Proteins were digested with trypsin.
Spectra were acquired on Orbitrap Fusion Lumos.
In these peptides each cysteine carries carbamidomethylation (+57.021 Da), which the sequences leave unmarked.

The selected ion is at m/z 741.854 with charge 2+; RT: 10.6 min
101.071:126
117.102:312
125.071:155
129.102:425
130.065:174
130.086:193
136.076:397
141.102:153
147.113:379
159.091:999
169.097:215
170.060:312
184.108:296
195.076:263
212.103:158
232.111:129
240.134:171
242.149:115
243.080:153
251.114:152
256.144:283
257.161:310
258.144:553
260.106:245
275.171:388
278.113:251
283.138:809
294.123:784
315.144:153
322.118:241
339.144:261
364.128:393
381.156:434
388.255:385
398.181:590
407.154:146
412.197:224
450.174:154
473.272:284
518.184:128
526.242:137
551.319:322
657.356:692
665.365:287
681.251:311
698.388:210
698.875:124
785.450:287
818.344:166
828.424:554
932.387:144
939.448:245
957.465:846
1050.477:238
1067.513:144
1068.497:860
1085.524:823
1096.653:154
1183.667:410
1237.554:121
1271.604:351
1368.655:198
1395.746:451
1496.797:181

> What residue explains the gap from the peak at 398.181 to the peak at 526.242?
For a gap of 128.061, the match is glutamine (Q), with residue mass 128.059.

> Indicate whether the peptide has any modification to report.
No, none.

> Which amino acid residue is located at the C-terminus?
Lysine, i.e. K.

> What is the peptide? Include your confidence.
NPWQEYNYLQK
ID confidence: very strong, 99%

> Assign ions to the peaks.
imm. Q at 101.071, y1-H2O at 129.102, y1-NH3 at 130.086, imm. Y at 136.076, y1 at 147.113, imm. W at 159.091, a2 at 184.108, b2-NH3 at 195.076, b2 at 212.103, internal LQ at 242.149, y2-H2O at 257.161, y2-NH3 at 258.144, y2 at 275.171, internal YN at 278.113, internal WQ at 315.144, b3-NH3 at 381.156, y3 at 388.255, b3 at 398.181, internal EYN at 407.154, internal PWQ at 412.197, b4 at 526.242, y4 at 551.319, y5 at 665.365, b6 at 818.344, y6 at 828.424, b7 at 932.387, y7-H2O at 939.448, y7 at 957.465, y8-H2O at 1067.513, y8-NH3 at 1068.497, y8 at 1085.524, y9 at 1271.604, y10 at 1368.655

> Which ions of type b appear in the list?
b2, b3, b4, b6 and b7.